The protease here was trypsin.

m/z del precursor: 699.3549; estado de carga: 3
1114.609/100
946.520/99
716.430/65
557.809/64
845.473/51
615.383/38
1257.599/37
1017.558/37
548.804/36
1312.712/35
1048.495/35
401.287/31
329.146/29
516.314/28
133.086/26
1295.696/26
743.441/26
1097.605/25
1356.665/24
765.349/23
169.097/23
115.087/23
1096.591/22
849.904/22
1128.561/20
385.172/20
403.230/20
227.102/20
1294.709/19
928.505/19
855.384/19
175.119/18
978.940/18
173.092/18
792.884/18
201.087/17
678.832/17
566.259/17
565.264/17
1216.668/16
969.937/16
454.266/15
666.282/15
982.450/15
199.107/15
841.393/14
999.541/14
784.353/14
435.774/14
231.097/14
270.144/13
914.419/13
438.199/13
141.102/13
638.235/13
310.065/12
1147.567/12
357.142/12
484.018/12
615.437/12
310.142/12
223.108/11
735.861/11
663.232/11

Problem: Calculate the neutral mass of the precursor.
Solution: 2095.043 Da, where the mass equals 3 times (m/z − 1.00728).

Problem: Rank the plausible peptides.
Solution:
* AEQAGPETPTPATETVDIIR - confident, 99%

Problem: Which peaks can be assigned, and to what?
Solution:
- internal PA-CO, 141.102
- internal PA, 169.097
- a2, 173.092
- y1, 175.119
- internal TP, 199.107
- b2, 201.087
- internal PE, 227.102
- internal ET, 231.097
- internal TPA, 270.144
- b3, 329.146
- internal GPET, 385.172
- y3, 401.287
- y4, 516.314
- y10-H2O++, 548.804
- y10++, 557.809
- y5, 615.383
- y6, 716.430
- b8, 784.353
- y7, 845.473
- y8-H2O, 928.505
- y8, 946.520
- b10, 982.450
- y9-H2O, 999.541
- y9, 1017.558
- y10-H2O, 1096.591
- y10, 1114.609
- y12-H2O, 1294.709
- y12-NH3, 1295.696
- y12, 1312.712

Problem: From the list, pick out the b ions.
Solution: b2, b3, b8 and b10.

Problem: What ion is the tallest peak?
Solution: At m/z 1114.609 the ion is y10, which denotes the last 10 residues (PATETVDIIR), charge 1+.